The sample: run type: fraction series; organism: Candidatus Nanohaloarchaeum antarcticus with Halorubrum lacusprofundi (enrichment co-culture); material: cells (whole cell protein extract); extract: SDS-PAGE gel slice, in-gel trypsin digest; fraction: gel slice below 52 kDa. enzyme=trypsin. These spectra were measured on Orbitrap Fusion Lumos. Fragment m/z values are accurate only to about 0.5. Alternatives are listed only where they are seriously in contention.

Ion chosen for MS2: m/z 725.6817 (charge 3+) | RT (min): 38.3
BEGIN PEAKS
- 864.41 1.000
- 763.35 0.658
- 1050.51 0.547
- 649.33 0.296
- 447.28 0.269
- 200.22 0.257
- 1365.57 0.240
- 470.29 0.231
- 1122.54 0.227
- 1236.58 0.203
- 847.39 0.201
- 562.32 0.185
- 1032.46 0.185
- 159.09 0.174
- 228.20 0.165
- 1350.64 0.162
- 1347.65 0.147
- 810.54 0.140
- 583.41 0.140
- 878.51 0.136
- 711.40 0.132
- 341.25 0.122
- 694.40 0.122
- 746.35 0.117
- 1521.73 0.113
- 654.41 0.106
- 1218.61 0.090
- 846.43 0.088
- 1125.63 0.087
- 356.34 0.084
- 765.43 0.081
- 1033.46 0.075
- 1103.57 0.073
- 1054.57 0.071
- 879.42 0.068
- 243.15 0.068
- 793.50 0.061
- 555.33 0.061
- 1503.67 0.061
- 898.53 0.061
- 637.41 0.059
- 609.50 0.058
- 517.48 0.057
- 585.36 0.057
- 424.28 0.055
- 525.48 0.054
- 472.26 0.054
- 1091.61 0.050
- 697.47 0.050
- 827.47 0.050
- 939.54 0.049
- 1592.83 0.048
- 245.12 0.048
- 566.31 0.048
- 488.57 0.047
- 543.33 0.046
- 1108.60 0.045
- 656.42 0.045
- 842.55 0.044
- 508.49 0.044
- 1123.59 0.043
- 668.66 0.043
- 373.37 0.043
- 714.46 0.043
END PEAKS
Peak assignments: immonium W at 159.09, a2 at 200.22, b2 at 228.20, b3 at 341.25, b7^2 at 356.34, y4 at 447.28, b4 at 470.29, y5 at 562.32, b5-17 at 566.31, b5 at 583.41, b6-17 at 637.41, y6 at 649.33, b6 at 654.41, b12^2 at 656.42, b7-17 at 694.40, b7 at 711.40, y7-17 at 746.35, y7 at 763.35, b8-17 at 793.50, b8 at 810.54, y8-18 at 846.43, y8-17 at 847.39, y8 at 864.41, b9 at 939.54, y9-18 at 1032.46, y9 at 1050.51, b10 at 1054.57, y10-18 at 1103.57, b11-17 at 1108.60, b11 at 1125.63, y11-18 at 1218.61, y11 at 1236.58, y12-18 at 1347.65, y12 at 1365.57, y14-18 at 1503.67, y14 at 1521.73, y15 at 1592.83
Assignment: NILELAGVEDAWTNSDGNTR - secure, 99%
Elemental formula: C91H143N27O35
Explained intensity: 79%
Backbone bonds with an ion: 15 of 19
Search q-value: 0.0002
Residues whose order the peaks leave open: N1-I2, G17-R20